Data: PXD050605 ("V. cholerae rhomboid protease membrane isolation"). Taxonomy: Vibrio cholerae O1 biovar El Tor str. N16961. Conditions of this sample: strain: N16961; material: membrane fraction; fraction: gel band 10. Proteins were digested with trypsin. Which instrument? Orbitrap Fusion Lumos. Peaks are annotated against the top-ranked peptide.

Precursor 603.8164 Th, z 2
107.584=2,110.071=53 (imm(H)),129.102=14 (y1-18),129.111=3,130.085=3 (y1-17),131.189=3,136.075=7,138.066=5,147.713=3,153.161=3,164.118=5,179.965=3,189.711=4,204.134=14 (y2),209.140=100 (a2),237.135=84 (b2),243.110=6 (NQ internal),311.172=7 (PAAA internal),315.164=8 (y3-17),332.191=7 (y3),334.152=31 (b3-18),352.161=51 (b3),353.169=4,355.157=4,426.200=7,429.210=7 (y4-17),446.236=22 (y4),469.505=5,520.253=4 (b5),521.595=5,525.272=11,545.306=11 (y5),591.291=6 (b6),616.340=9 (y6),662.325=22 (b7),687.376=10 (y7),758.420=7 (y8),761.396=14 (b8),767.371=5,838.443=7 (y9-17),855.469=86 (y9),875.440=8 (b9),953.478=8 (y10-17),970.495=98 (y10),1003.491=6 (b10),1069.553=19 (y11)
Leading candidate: HVDPAAAVNQGK
How sure: 99%
Theoretical neutral mass: 1205.6153 Da; Bonds covered: 10 of 11; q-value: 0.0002; Protein: Succinate dehydrogenase iron-sulfur subunit (VC_2657, Q9KNS4); Protein positions: 218-229